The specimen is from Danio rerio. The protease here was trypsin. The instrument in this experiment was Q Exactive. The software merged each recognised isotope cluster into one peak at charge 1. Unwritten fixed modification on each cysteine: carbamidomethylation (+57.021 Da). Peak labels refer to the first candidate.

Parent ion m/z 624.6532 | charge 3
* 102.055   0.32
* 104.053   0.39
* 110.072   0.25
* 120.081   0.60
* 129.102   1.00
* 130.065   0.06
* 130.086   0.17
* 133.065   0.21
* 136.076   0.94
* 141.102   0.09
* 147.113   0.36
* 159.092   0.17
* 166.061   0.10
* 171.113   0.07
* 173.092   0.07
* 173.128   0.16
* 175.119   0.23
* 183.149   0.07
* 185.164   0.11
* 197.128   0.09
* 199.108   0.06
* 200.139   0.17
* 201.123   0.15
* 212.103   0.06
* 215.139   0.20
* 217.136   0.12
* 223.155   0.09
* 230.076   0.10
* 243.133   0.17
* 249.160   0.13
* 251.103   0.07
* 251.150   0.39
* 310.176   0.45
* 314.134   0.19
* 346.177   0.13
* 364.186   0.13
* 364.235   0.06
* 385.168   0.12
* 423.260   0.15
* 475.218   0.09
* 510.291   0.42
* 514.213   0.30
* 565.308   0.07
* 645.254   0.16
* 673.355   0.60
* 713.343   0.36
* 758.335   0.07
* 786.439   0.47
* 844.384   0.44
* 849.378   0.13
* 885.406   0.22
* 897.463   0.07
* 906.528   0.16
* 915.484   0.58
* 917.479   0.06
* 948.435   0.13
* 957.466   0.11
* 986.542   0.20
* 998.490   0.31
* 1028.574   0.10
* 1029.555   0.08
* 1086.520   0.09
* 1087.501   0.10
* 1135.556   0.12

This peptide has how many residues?
The peptide has 16 residues.

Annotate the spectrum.
147.113: y1, 310.176: y2, 423.260: y3, 510.291: y4, 673.355: y5, 786.439: y6, 915.484: y7, 1028.574: y8, 200.139: b2, 713.343: b7, 844.384: b8, 957.466: b9, 1086.520: b10, 129.102: y1-H2O, 130.086: y1-NH3, 897.463: y7-H2O, 171.113: internal PT-CO, 173.128: internal SL-CO, 199.108: internal PT, 201.123: internal SL, 215.139: internal LE-CO, 243.133: internal LE, 251.103: internal YS, 314.134: internal PTD, 346.177: internal IYS-H2O, 364.186: internal IYS, 514.213: internal PTDAE, 645.254: internal PTDAEM, 102.055: Imm-E, 104.053: Imm-M, 136.076: Imm-Y

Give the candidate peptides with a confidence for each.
{"AKPTDAEMLEIYSLYK": 0.99}